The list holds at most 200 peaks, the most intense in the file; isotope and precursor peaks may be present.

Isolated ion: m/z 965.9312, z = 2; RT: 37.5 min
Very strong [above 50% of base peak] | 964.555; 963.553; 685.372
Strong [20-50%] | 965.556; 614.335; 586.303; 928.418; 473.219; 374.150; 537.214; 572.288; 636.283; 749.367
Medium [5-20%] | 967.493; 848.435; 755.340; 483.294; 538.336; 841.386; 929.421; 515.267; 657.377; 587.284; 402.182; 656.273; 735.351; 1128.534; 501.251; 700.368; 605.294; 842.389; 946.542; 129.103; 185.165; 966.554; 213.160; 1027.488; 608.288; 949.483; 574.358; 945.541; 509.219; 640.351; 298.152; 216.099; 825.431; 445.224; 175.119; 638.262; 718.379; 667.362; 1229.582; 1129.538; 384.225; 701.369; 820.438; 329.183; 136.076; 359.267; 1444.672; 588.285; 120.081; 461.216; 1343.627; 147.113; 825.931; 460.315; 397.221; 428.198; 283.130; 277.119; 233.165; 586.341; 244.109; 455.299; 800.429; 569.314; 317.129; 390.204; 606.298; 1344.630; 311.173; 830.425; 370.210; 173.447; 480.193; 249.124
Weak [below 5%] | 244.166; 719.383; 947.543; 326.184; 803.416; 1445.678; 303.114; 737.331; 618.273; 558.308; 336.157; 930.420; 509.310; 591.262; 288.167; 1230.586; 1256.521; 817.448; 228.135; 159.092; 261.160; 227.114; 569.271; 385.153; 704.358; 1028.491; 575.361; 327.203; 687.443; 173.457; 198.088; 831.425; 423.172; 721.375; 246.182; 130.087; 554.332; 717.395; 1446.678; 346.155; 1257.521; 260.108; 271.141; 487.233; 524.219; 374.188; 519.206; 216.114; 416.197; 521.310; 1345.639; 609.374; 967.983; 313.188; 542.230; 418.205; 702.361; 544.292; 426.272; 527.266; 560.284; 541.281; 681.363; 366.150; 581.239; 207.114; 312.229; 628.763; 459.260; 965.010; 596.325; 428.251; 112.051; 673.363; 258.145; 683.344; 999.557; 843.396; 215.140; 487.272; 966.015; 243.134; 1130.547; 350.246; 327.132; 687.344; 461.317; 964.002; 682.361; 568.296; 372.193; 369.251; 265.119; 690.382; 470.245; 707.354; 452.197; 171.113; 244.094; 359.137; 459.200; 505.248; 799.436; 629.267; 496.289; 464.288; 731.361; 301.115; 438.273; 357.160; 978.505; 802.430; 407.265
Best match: GWDGATNTTVSPYYNER, probability 90%
PTMs: none
Molecular formula: C84H119N23O30
Precursor neutral mass: 1929.848 Da
Order not shown by the fragments: G1-W2, G4-A5, P12-Y14, N15-E16
Annotated peaks: 136.076 -> imm. Y | 159.092 -> imm. W | 175.119 -> y(1) | 216.114 -> a(2) | 244.109 -> b(2) | 359.137 -> b(3) | 418.205 -> y(3) | 841.386 -> y(6) | 842.389 -> y(6) isotope | 843.396 -> y(6) 2nd isotope | 928.418 -> y(7) | 929.421 -> y(7) isotope | 930.420 -> y(7) 2nd isotope | 1027.488 -> y(8) | 1028.491 -> y(8) isotope | 1128.534 -> y(9) | 1129.538 -> y(9) isotope | 1130.547 -> y(9) 2nd isotope | 1229.582 -> y(10) | 1230.586 -> y(10) isotope | 1343.627 -> y(11) | 1344.630 -> y(11) isotope | 1345.639 -> y(11) 2nd isotope | 1444.672 -> y(12) | 1445.678 -> y(12) isotope | 1446.678 -> y(12) 2nd isotope

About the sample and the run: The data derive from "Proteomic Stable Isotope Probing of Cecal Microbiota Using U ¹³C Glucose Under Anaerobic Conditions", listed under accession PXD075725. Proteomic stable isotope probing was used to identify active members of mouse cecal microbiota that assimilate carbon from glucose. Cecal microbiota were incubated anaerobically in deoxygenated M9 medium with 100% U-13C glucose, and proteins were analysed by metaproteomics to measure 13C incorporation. Conditions of this sample: organism: mouse cecal microbiota; treatment: 100% U-13C glucose labelling; medium: deoxygenated M9 medium with 0.3 g/L sodium thioglycolate; setting: anaerobic incubation. The sample was digested using trypsin. The measurements used Orbitrap Fusion Lumos as the mass spectrometer and HCD for fragmentation.